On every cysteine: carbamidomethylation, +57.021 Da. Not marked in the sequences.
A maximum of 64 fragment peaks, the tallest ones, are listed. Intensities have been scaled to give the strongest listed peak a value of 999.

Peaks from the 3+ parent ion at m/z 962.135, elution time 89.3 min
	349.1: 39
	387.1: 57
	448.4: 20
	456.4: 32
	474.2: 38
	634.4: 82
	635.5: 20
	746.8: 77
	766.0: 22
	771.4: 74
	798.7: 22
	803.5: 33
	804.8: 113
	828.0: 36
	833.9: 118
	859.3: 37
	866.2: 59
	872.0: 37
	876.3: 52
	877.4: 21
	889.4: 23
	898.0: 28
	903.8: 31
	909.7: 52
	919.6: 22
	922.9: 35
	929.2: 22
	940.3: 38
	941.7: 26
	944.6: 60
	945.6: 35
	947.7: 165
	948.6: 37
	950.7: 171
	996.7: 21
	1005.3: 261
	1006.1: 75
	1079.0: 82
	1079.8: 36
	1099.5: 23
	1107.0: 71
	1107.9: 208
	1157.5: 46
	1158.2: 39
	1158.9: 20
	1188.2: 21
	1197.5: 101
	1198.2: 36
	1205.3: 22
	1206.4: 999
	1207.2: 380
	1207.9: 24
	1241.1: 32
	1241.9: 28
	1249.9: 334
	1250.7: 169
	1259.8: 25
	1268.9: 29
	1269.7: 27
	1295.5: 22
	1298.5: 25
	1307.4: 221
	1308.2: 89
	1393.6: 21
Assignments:
349.1	y3
448.4	y4
634.4	y5
771.4	y6
947.7	y17²⁺
1005.3	y18²⁺
1079.0	y19²⁺
1107.0	y20²⁺
1157.5	y21²⁺
1206.4	y22²⁺
804.8	y22³⁺
1249.9	y23²⁺
1307.4	y24²⁺
387.1	b4
474.2	b5
876.3	b9
1393.6	b14
1197.5	y22-H2O²⁺ or y22-NH3²⁺
635.5	y5 isotope
877.4	b9 isotope
First choice: TGLDSPTGFDSSDITANSFTVHWVAPR[Label:13C(6)]
Match probability: 99%
Also possible: none
Modified residues: a heavy SILAC label on R27; Intensity explained: 54%; Bonds covered: 13 of 26; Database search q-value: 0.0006; Protein: Fibronectin (Fn1, P11276); Location: 1446-1472; Protein's organism: Mus musculus; Precursor neutral mass: 2883.383 Da

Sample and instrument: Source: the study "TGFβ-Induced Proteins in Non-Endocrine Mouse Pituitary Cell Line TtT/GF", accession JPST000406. Source species: Mus musculus. Sample conditions: strain: TtT/GF; material: cultured cells; silac mix: vehicle (light) and TGFβ (heavy); fraction: fraction 4. Enzyme: trypsin. The peptides were measured on LTQ Orbitrap. MS2 resolution: low (0.5 m/z tolerance).